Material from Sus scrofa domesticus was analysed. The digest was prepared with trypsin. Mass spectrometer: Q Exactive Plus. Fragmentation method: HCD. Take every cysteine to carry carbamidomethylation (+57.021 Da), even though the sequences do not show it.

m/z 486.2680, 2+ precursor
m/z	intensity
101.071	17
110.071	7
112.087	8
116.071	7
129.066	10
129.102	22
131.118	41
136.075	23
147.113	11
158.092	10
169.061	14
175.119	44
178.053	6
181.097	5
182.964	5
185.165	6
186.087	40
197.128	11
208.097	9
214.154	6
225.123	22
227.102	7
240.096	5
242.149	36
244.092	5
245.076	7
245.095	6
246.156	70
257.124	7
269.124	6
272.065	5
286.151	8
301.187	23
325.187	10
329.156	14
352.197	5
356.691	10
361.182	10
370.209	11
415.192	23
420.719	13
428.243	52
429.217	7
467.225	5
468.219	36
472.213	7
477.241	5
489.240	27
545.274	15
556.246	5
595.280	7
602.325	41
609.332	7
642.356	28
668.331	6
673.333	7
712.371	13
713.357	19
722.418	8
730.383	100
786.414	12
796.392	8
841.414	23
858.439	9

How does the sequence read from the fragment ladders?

A neutral mass of 970.521 Da follows from the precursor at m/z 486.2680 with charge 2+.

y ladder, read from the C-terminal end, beginning with water plus a proton (19.018):
y1 175.119: +156.101 = R
y2 246.156: +71.037 = A
y3 361.182: +115.026 = D
y4 489.240: +128.058 = Q
y5 602.325: +113.085 = L/I
y6 730.383: +128.058 = Q
y7 858.439: +128.056 = Q
Subtract the last y ion from the whole peptide (MH+): 113.09 = L/I

b fragments, read from the N-terminus, starting with one proton (1.007):
b2 242.149: +241.142 = a gap that may be L/I + Q (this step gives no order)
b3 370.209: +128.060 = Q

Calculated mass 970.520 Da; matched peptide LQQIQDAR. The ladders do not distinguish L from I.

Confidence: 99%
Annotation:
immonium Q: 101.071
immonium R-NH3: 112.087
y1-NH3: 158.092
y1: 175.119
a2: 214.154
b2-NH3: 225.123
b2: 242.149
int(QD): 244.092
y2: 246.156
int(QQ): 257.124
b3-H2O: 352.197
y6-H2O 2+: 356.691
y3: 361.182
b3: 370.209
y7-H2O 2+: 420.719
y4-NH3: 472.213
y4: 489.240
y5: 602.325
y6-H2O: 712.371
y6-NH3: 713.357
y6: 730.383
y7-NH3: 841.414
y7: 858.439